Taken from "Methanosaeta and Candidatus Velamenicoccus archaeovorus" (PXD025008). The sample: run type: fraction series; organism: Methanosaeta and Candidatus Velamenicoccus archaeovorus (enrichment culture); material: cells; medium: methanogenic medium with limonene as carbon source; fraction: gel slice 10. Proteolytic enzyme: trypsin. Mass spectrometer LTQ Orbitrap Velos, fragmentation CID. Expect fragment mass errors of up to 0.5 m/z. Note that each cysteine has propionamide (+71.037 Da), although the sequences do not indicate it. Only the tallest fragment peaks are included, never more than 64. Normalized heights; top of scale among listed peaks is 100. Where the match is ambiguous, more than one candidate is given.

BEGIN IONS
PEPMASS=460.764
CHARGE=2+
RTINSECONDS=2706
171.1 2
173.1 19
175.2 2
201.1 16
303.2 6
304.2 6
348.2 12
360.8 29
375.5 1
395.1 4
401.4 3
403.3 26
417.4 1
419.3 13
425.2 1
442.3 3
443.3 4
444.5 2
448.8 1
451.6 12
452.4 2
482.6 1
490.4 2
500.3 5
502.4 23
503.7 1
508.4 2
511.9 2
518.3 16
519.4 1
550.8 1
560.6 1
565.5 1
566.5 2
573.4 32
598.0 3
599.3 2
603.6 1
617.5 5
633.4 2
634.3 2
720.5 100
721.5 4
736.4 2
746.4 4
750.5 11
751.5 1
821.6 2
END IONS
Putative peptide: SLFAVVER
Probability correct: 99%
Alternatives: -
Modifications: none | Theoretical neutral mass: 919.5127 Da | Bonds covered: 6 of 7 | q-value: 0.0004 | Precursor neutral mass: 919.513 Da
Peak assignments: 173.1 a2; 175.2 y1; 201.1 b2; 304.2 y2; 348.2 b3; 360.8 y6^2; 401.4 b4-H2O; 403.3 y3; 419.3 b4; 451.6 precursor-H2O^2; 490.4 a5; 500.3 b5-H2O; 502.4 y4; 518.3 b5; 519.4 b5+i; 573.4 y5; 617.5 b6; 720.5 y6; 721.5 y6+i; 746.4 b7